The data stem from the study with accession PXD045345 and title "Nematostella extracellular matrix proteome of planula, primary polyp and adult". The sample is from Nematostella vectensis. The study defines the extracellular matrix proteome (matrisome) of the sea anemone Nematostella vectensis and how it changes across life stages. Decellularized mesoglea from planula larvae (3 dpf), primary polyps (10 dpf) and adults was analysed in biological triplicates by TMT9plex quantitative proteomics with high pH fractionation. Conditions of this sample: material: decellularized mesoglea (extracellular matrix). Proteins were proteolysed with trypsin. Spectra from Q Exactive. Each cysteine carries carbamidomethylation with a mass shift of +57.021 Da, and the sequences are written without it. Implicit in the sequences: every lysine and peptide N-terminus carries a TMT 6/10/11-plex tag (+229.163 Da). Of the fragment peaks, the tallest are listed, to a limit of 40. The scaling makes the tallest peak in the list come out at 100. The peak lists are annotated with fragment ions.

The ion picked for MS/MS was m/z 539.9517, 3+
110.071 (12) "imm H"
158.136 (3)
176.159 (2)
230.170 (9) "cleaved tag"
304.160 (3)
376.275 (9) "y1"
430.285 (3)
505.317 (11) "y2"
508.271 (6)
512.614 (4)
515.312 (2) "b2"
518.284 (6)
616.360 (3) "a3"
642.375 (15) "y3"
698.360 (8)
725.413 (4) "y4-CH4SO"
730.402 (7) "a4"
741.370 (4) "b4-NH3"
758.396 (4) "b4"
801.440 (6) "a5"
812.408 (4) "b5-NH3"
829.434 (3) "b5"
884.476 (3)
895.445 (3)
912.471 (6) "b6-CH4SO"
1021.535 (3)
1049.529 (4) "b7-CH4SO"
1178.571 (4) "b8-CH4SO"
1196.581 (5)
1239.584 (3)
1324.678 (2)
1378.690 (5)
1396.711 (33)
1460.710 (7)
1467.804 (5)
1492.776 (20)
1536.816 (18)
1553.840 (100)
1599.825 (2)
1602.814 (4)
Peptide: ERENAM[Oxidation]HEK
ID confidence: near certain, 99%
PTMs: oxidation on M6 | Elemental formula: C61[13C]8H114N18[15N]2O22S | Calculated mass: 1616.8346 Da | Error: -0.8 ppm | Explained intensity: 30% | Backbone bonds with an ion: 6 of 8 | Taxon: Nematostella vectensis | Residues the ladder does not order: E1-R2, E3-N4